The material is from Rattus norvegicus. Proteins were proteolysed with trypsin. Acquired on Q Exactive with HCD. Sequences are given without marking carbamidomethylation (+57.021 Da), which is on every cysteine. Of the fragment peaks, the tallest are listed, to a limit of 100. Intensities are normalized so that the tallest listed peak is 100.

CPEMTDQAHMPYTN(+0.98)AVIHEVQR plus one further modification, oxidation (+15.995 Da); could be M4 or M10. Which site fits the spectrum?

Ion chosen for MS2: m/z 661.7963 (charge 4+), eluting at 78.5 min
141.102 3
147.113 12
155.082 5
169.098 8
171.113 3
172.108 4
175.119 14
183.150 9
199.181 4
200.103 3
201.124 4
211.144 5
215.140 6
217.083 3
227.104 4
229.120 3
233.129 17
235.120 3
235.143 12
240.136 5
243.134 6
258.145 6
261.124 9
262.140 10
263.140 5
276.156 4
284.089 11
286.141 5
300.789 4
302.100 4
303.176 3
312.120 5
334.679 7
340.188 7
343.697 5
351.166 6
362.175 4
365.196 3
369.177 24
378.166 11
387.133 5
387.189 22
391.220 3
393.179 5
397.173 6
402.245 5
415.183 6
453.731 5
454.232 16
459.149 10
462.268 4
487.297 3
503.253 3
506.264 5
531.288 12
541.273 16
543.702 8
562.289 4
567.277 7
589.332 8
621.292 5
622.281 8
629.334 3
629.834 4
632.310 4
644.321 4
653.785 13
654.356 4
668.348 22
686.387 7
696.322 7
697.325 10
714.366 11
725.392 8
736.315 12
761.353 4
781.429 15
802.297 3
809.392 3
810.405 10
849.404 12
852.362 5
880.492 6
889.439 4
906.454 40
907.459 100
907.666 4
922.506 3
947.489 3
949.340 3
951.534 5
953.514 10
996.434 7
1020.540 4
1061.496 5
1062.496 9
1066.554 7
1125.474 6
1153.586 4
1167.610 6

The site is M4, that is, CPEM(+15.99)TDQAHMPYTN(+0.98)AVIHEVQR. The observation of b9²⁺ at 543.702, y16³⁺ at 632.310 and b8 at 949.340 is consistent with M4 and inconsistent with M10.

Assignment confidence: 0.90
Next best: CPEMTDQAHM(+15.99)PYTN(+0.98)AVIHEVQR, probability 0.10
Fragment ions, assuming the first: y5 at 668.348 | y6 at 781.429 | y1 at 175.119 | y4 at 531.288 | y12²⁺ at 714.366 | b9²⁺ at 543.702 | y5²⁺ at 334.679 | y9 at 1066.554 | y7 at 880.492 | y10 at 1167.610 | y8 at 951.534 | b3 at 387.133 | y3 at 402.245 | y16³⁺ at 632.310 | b8 at 949.340 | y6²⁺ at 391.220 | y2 at 303.176